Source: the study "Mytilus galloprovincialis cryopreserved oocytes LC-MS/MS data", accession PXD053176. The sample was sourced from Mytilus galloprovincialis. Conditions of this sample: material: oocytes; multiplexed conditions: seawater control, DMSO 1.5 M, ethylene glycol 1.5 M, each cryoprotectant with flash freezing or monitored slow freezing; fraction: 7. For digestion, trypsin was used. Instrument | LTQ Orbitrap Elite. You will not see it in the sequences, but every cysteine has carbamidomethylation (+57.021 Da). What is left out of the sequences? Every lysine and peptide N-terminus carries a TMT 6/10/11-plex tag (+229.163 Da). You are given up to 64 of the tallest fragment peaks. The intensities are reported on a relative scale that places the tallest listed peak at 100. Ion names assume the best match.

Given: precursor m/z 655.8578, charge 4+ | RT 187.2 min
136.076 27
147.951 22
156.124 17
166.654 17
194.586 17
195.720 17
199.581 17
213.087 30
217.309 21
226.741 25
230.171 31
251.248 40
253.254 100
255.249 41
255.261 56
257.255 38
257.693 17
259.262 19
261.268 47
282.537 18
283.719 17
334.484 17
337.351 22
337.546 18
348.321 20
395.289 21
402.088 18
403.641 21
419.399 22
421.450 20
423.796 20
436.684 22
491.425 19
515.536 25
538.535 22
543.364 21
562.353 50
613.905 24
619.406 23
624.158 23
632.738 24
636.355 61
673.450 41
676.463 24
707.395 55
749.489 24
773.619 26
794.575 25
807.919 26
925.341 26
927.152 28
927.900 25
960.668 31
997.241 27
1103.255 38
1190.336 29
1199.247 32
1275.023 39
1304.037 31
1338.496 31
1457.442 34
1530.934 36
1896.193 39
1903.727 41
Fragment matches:
562.353: y2+
636.355: b4+
707.395: b5+
136.076: Imm-Y
230.171: whole tag
Proposed peptide: ATYAAIANTYSYLTPDLWK, 60%
Measured neutral mass: 2619.402 Da